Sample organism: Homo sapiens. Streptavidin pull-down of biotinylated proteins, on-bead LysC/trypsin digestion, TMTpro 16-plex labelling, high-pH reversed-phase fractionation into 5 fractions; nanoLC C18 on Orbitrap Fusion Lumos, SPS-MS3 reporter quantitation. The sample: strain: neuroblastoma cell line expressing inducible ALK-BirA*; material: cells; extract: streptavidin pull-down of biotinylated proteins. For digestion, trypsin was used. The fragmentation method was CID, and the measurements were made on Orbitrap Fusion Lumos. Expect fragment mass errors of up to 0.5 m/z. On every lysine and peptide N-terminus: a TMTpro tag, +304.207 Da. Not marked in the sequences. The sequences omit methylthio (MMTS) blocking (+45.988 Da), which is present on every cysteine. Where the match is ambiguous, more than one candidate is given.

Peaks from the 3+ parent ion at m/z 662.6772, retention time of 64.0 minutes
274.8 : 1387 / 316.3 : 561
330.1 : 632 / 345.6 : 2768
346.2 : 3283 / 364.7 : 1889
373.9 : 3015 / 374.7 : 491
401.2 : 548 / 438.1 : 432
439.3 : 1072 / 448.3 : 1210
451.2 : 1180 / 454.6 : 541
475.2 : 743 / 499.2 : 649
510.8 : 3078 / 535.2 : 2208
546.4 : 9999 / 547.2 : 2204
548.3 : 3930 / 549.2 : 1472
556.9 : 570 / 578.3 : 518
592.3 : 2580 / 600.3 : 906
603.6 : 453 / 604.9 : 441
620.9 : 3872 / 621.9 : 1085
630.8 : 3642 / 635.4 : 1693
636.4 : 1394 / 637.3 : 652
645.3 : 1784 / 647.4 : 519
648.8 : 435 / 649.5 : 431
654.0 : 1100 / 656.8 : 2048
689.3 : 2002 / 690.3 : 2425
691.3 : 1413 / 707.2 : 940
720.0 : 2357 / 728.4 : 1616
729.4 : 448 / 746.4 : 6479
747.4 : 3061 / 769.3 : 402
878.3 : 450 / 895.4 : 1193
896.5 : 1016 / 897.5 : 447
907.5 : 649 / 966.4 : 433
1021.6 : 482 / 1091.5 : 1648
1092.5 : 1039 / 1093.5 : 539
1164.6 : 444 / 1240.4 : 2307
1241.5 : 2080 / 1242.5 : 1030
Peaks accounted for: 451.2 y1+ +K | 548.3 y2+ +P | 274.8 y2++ | 649.5 y3+ +T | 746.4 y4+ +P | 373.9 y4++ | 895.4 y5+ +C | 448.3 y5++ | 966.4 y6+ +A | 604.9 y8++ +EL | 346.2 b4++ | 907.5 b6+ +SE | 510.8 b7++ +L | 1091.5 b8+ +A | 546.4 b8++ | 1240.4 b9+ +C | 620.9 b9++ | 720.0 b11++ +PT | 728.4 y4-H2O+ | 878.3 y5-NH3+ | 592.3 a3+ | 656.8 parent-H2O+++ | 549.2 y2+ isotope | 747.4 y4+ isotope | 1092.5 b8+ isotope | 1241.5 b9+ isotope
Candidate sequences:
1) ADEASELACPTPK (0.99)
Theoretical neutral mass: 1985.0095 Da; Error: +0.1 ppm; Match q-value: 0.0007; Order not shown by the fragments: A1-A4